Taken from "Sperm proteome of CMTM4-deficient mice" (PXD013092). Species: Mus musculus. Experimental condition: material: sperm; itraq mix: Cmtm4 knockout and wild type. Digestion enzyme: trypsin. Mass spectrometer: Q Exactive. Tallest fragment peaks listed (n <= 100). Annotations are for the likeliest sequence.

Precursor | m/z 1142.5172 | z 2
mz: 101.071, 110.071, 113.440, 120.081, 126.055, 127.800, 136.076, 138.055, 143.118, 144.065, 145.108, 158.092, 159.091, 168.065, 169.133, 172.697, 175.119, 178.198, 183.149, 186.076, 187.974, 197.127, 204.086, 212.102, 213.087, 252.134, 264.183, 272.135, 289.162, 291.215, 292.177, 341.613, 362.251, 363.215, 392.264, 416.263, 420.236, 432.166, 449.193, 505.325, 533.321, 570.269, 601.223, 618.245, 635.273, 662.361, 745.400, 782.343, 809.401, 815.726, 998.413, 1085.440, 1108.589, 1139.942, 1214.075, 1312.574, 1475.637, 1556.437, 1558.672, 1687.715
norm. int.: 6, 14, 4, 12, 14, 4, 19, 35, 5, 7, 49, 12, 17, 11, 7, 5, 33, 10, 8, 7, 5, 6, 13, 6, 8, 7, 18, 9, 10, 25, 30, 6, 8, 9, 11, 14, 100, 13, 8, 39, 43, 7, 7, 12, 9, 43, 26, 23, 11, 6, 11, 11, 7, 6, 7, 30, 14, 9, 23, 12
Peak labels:
175.119 → y1 +R
289.162 → y2 +N
449.193 → y3 +C[Carbamidomethyl]
635.273 → y4 +W
782.343 → y5 +F
998.413 → y7 +SE
1085.440 → y8 +S
1312.574 → y11 +GGL
1475.637 → y12 +Y
292.177 → b1 +[iTRAQ4plex]-F
363.215 → b2 +A
420.236 → b3 +G
533.321 → b4 +L
662.361 → b5 +E
809.401 → b6 +M[Oxidation]
158.092 → y1-NH3
272.135 → y2-NH3
432.166 → y3-NH3
618.245 → y4-NH3
1558.672 → y13-CH4SO
1687.715 → y14-CH4SO
745.400 → b6-CH4SO
264.183 → a1
505.325 → a4
120.081 → F immonium
136.076 → Y immonium
159.091 → W immonium
145.108 → whole tag
Interpretation: [iTRAQ4plex]-FAGLEM[Oxidation]YGGLSSEFWC[Carbamidomethyl]NR (very strong, 99%)
Mods: an iTRAQ 4-plex tag on the N-terminus, oxidation on M6 and carbamidomethylation on C16; Precursor mass error: -0.5 ppm; Share of listed intensity explained: 69%; Cleavages seen: 14 of 17; Organism: Mus musculus; Measured neutral mass: 2283.020 Da; Residues the ladder does not order: G8-L10, S12-E13